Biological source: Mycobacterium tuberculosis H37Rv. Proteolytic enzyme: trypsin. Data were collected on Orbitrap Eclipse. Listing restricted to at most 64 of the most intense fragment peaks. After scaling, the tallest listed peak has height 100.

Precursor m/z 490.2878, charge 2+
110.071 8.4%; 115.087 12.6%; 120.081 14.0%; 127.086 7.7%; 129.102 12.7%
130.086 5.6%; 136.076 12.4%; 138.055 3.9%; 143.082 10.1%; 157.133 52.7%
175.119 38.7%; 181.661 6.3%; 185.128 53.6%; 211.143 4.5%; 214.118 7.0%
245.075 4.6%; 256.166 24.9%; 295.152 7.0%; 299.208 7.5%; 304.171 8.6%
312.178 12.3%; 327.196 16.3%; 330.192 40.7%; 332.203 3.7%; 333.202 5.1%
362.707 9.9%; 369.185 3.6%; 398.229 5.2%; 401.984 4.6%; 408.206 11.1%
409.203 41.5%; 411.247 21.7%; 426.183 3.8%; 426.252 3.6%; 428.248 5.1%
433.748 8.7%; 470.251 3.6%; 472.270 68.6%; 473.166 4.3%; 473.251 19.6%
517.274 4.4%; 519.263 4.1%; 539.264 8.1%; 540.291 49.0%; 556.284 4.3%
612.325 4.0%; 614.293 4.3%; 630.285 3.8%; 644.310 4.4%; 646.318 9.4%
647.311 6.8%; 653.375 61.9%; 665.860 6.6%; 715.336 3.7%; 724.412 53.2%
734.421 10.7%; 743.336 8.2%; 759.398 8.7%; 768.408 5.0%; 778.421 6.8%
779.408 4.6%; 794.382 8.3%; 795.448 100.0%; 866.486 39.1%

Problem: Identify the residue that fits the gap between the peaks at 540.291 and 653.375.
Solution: The residue mass of leucine or isoleucine (L/I) is 113.084, which matches the gap of 113.084.

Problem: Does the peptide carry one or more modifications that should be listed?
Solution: Nope.

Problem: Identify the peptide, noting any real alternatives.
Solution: LAAALEVHR, very strong, 99%

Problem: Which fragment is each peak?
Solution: {"110.071": "Imm-H", "115.087": "internal AA-CO", "143.082": "internal AA", "157.133": "a2", "175.119": "y1", "185.128": "b2", "214.118": "internal AAA", "256.166": "b3", "295.152": "y2-NH3", "312.178": "y2", "362.707": "y6++", "398.229": "y7++", "411.247": "y3", "433.748": "y8++", "540.291": "y4", "653.375": "y5", "724.412": "y6", "778.421": "y7-NH3", "795.448": "y7", "866.486": "y8"}

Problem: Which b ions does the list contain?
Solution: b2 and b3.

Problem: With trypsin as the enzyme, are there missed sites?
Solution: Zero missed sites.

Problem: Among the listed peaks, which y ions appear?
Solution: y1, y2, y3, y4, y5, y6, y7 and y8.